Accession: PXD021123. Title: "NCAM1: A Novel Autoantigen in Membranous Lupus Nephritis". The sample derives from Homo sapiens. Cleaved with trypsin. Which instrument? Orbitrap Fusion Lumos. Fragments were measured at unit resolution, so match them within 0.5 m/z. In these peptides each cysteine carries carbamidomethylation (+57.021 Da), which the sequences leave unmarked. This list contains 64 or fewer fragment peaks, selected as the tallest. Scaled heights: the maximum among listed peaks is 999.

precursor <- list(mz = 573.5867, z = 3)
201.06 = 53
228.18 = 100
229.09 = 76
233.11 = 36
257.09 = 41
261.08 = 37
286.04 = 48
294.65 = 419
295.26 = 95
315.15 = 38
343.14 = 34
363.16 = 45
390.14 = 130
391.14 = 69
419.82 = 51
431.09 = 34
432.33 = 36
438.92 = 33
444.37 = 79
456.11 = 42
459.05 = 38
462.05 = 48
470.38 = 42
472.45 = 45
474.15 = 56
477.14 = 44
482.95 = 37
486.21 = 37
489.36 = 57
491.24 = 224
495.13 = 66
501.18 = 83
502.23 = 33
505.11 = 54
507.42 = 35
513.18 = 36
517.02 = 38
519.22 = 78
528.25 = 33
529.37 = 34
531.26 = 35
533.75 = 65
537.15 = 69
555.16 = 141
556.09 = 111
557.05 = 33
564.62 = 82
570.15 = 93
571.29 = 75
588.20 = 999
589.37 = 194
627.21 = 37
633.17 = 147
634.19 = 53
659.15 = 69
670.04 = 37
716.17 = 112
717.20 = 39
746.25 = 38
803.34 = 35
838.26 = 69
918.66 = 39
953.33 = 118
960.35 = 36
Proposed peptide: (ac)-ANGGGGGGGSSGGGGGGGGSSLR, probability 90%
Elemental formula: C63H103N27O30 | Monoisotopic mass: 1717.7364 Da | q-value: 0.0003 | Source protein: Calcium-activated potassium channel subunit alpha-1 (KCNMA1, Q12791) | Location: 2-24 | Species: Homo sapiens | Stretches of unproven order: S10-G16, G19-S21, L22-R23
Assigned peaks: b2 (228.18); b6 (456.11); y5-H2O (501.18); b7 (513.18); y5 (519.22); b8 (570.15); b9 (627.21); y7 (633.17); y7+i (634.19); b21²⁺ (716.17); y21²⁺ (746.25); y22²⁺ (803.34)